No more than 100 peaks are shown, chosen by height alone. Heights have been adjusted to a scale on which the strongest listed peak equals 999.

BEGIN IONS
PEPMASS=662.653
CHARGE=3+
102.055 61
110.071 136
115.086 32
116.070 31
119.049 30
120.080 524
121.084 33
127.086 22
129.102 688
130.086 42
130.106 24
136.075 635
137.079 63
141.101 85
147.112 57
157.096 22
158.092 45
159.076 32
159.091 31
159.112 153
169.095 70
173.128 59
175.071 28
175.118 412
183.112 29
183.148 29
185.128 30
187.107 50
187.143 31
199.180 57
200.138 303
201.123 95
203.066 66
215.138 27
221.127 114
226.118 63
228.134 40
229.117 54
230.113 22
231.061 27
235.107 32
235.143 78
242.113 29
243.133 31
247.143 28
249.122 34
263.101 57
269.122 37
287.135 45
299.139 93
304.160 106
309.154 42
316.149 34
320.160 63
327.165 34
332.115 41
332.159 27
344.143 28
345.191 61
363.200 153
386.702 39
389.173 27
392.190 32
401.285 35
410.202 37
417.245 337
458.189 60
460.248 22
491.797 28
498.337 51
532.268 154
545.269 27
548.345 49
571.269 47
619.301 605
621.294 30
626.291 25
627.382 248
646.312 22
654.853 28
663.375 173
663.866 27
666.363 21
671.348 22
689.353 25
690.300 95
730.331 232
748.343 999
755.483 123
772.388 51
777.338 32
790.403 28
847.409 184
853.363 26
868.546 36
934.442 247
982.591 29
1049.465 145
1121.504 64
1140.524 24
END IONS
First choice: AKYPAGTTFDSVESDLER (99%)
Modified residues: none; Share of listed intensity explained: 67%; Backbone bonds with an ion: 14 of 17; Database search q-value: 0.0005; Order not fixed by the main ion series: A1-K2, A5-T7
Marked peaks: 102.055: E immonium, 120.080: F immonium, 121.084: F immonium+i, 136.075: Y immonium, 137.079: Y immonium+i, 141.101: int(PA-28), 158.092: y1-17, 159.076: int(GT), 159.112: int(SV-28), 169.095: int(PA), 175.071: int(DS-28), 175.118: y1, 183.112: b2-17, 187.107: int(SV), 200.138: b2, 201.123: int(VE-28), 203.066: int(DS), 215.138: int(LE-28), 221.127: int(TF-28), 226.118: int(PAG), 229.117: int(VE), 230.113: int(AGT), 235.107: int(FD-28), 243.133: int(LE), 249.122: int(TF), 263.101: int(FD), 287.135: y2-17, 304.160: y2, 316.149: int(SVE), 327.165: int(PAGT), 332.159: int(YPA), 345.191: b3-18, 363.200: b3, 386.702: b8-18(2+), 417.245: y3, 460.248: b4, 532.268: y4, 619.301: y5, 671.348: b7-18, 689.353: b7, 730.331: y6-18, 748.343: y6, 772.388: b8-18, 790.403: b8, 847.409: y7, 934.442: y8, 1049.465: y9

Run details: Peptides were generated by digestion with trypsin. Mass spectrometer: Q Exactive. The peak lists were processed by MaxQuant, which moves fragments of known charge to their 1+ m/z.